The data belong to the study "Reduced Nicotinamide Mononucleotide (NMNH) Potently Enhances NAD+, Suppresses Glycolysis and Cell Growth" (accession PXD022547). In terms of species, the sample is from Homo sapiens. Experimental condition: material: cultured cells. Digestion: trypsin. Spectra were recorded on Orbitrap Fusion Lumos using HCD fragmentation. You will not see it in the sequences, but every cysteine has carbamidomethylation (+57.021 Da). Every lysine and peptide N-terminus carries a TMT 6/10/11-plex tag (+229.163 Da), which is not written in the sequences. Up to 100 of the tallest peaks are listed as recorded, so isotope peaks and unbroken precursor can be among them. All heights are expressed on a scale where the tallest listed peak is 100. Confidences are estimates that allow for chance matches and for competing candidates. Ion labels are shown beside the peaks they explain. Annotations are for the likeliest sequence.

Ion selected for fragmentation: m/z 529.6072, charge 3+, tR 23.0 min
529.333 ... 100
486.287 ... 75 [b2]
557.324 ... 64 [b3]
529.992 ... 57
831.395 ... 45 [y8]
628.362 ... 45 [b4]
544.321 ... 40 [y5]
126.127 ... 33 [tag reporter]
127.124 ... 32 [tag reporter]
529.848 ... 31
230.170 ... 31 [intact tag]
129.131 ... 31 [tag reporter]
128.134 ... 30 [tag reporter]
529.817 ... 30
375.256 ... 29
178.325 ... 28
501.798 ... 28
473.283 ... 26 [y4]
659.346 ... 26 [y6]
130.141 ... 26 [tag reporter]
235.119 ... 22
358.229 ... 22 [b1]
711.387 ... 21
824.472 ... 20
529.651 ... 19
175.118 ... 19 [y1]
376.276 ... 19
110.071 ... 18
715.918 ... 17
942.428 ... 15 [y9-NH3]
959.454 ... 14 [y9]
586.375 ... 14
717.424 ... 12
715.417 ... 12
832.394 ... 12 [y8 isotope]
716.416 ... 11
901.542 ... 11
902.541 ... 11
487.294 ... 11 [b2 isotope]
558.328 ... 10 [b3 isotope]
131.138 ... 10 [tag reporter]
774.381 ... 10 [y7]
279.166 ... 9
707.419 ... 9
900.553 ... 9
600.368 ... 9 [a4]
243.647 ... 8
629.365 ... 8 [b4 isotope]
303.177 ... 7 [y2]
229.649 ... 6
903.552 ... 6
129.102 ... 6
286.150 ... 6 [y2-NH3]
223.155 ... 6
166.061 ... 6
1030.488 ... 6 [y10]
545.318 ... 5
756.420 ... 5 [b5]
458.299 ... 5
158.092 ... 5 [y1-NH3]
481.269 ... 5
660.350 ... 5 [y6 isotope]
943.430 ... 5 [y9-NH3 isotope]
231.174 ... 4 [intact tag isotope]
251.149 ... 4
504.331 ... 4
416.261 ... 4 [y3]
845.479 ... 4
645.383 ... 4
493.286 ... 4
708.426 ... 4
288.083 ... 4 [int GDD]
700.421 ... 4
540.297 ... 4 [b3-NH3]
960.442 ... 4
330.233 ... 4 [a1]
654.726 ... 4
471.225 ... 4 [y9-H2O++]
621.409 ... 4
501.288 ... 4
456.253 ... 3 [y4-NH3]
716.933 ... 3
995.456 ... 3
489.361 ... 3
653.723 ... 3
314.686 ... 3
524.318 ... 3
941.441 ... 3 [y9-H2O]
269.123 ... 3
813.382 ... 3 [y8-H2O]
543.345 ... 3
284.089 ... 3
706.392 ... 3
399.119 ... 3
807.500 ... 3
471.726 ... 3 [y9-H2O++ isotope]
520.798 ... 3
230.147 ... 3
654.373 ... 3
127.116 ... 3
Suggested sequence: QQAAQGDDAGLQR
Confidence: confident
Lower-ranked matches: -
Modifications: only the fixed ones; Formula: C61[13C]4H108N21[15N]O24; Theoretical neutral mass: 1585.8011 Da; Bonds covered: 12 of 12; Source protein: Utrophin (UTRN, P46939); Protein's organism: Homo sapiens; Residues the ladder does not order: none